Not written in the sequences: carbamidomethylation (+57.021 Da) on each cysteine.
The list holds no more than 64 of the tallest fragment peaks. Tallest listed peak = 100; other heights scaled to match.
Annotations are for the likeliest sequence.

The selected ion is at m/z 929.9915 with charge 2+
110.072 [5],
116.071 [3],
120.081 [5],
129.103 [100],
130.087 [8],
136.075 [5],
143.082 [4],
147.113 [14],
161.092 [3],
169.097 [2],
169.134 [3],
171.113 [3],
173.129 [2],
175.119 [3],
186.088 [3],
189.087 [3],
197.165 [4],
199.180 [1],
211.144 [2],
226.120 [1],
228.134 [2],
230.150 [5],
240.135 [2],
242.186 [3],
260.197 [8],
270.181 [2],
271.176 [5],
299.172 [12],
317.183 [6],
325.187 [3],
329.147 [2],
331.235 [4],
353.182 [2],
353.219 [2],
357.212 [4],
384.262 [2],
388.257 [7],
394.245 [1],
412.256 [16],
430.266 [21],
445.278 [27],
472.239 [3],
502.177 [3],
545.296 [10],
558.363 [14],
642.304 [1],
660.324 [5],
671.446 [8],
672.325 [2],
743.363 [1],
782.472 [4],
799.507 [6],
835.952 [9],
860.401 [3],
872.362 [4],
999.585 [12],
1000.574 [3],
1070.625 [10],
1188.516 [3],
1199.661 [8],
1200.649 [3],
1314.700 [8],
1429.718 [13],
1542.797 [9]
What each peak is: 129.103 y1-H2O, 445.278 y5, 430.266 b4, 412.256 b4-H2O, 147.113 y1, 558.363 y6, 1429.718 y14, 299.172 b3-H2O, 999.585 y10, 1070.625 y11, 545.296 b5, 1542.797 y15, 835.952 y16²⁺, 260.197 y2, 1199.661 y12, 671.446 y7, 130.087 y1-NH3, 1314.700 y13, 388.257 y4, 799.507 y8, 317.183 b3, 660.324 b6, 230.150 int. TK, 782.472 y8-NH3, 143.082 int. AA, 357.212 int. KLD, 331.235 y3, 186.088 int. GGA, 161.092 a2, 171.113 int. LG, 472.239 int. KLDD, 189.087 b2, 860.401 b8, 242.186 y2-H2O, 228.134 int. LGG, 329.147 int. AEQ, 642.304 b6-H2O
ID: STKLDDEAAEQLLGGAIK - 0.99
Mods: none | Molecular formula: C79H135N21O30 | Error: +0.0 ppm | Share of listed intensity explained: 83% | Protein match: 3'(2'),5'-bisphosphate nucleotidase (NCU04069, Q7RZE9) | Position in protein: 166-183 | Taxon: Neurospora crassa | Measured neutral mass: 1857.968 Da

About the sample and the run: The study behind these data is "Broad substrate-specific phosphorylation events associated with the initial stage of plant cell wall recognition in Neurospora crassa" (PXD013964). The biological source of the sample is Neurospora crassa. Experimental condition: strain: FGSC 2489; genotype: wild type; medium: Vogel's salts, pre-grown on 2% sucrose; treatment: D-galacturonic acid + L-rhamnose; dose: 1 mM each; time: 2 minute. The enzyme used for digestion was trypsin. Which instrument? Q Exactive.